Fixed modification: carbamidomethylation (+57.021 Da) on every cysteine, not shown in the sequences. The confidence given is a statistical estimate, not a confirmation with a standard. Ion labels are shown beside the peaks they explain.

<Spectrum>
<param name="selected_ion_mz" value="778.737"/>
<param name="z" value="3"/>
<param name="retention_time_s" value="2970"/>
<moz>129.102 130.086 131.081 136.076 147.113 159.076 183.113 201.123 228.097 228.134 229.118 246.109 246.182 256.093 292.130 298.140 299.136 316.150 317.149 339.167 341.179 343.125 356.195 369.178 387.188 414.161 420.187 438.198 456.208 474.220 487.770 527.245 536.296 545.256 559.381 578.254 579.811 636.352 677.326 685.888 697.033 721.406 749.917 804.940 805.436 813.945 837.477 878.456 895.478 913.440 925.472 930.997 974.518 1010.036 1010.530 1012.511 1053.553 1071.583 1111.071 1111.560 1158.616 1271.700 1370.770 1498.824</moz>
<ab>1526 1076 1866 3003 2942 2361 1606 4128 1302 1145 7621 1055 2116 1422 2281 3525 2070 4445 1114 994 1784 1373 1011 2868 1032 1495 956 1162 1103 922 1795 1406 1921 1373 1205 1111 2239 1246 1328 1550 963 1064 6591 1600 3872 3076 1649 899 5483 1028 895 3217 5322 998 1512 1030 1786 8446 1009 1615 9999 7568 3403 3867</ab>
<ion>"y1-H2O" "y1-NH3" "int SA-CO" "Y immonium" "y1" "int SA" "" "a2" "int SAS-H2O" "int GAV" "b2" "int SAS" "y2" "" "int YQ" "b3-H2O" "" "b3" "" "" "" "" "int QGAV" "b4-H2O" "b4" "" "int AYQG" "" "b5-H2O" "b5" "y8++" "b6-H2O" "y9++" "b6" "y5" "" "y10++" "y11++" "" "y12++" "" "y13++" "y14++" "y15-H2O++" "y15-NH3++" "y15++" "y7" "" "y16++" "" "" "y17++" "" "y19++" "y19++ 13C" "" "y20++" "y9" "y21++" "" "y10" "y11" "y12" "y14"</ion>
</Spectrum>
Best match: LDSASAYQGAVISPHYDSLLVK - 0.99
Modifications: none
Molecular formula: C105H164N26O34
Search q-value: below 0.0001
Order not fixed by the main ion series: Y16-D17, S18-L20

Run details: Derived from Scophthalmus maximus. Conditions of this sample: material: liver lipid droplets; time: 48 hours post-injection; treatment: PBS injection (control). Cleavage enzyme: trypsin. These are HCD spectra acquired on Q Exactive HF.